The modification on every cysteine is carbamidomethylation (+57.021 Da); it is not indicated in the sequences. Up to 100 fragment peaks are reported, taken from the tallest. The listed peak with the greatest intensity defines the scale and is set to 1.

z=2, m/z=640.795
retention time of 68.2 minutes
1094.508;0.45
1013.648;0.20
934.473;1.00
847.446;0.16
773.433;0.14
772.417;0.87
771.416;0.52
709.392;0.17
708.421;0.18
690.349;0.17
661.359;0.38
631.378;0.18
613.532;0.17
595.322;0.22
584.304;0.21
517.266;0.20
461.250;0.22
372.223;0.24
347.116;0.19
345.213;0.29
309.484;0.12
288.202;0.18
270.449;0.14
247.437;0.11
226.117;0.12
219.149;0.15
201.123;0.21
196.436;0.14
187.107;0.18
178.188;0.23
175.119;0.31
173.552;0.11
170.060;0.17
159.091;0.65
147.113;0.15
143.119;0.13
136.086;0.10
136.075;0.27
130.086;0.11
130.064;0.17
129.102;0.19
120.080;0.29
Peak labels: 175.119 (y1+ +R) | 461.250 (y4+ +SQA) | 661.359 (y6+ +SL) | 847.446 (y7+ +W) | 934.473 (y8+ +S) | 1094.508 (y9+ +C) | 347.116 (b2+ +WC) | 159.091 (W immonium)
Sequence: WCSWSLSQAR
Match probability: 99%
Other possibilities: nothing close
Molecular formula: C56H81N17O16S
Bonds covered: 6 of 9
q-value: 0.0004
Organism: Homo sapiens
Precursor neutral mass: 1279.575 Da

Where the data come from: organism=Homo sapiens. The sample: material: retinal pigment epithelium, organelle-enriched fraction; clinical group: early AMD (Minnesota Grading System stage 2). Proteins were subjected to digestion with trypsin. The instrument used was Orbitrap Fusion Lumos.